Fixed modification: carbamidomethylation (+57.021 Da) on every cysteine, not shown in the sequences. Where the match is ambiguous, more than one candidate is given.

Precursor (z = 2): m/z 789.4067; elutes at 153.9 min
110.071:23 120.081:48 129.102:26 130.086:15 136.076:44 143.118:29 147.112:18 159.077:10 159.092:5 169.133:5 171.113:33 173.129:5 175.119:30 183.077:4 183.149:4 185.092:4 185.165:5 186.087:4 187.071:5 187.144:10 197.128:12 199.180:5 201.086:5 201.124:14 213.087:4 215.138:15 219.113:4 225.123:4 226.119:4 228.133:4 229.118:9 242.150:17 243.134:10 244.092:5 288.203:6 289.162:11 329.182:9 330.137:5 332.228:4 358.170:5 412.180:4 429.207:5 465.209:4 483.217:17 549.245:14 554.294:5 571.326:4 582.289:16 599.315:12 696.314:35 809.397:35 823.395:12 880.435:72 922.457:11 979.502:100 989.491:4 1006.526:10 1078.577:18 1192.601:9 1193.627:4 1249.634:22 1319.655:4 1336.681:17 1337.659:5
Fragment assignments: immonium F at 120.08, a2 at 143.12, int. AS at 159.08, b2 at 171.11, y1 at 175.12, b3 at 242.15, int. EN at 244.09, y2 at 289.16, b4 at 329.18, int. SGNV at 358.17, b6-NH3 at 483.22, y4 at 549.25, b7-NH3 at 582.29, b7 at 599.32, y5 at 696.31, y6 at 809.40, y7 at 880.44, y8 at 979.50, y9 at 1078.58, y11 at 1249.63
Proposed sequence: GLASGNVVALFMENR, probability 99%
Elemental formula: C68H112N20O21S
Theoretical neutral mass: 1576.8032 Da
Intensity explained: 59%
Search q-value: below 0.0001
From protein: Long-chain fatty acid transport protein 4 (Slc27a4, Q91VE0)
Location: 122-136
Organism: Mus musculus
Precursor neutral mass: 1576.799 Da
Stretches of unproven order: G1-L2, G5-N6, M12-E13

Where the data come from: This one is from Mus musculus. Sample conditions: material: whole brain lysate immunoprecipitate; treatment: anti-Gαo IP, GTPγS; dose: 100 µM nucleotide; extract: gel plug in-gel tryptic digest. Proteins were subjected to digestion with trypsin. Run on Q Exactive Plus, fragmented with HCD.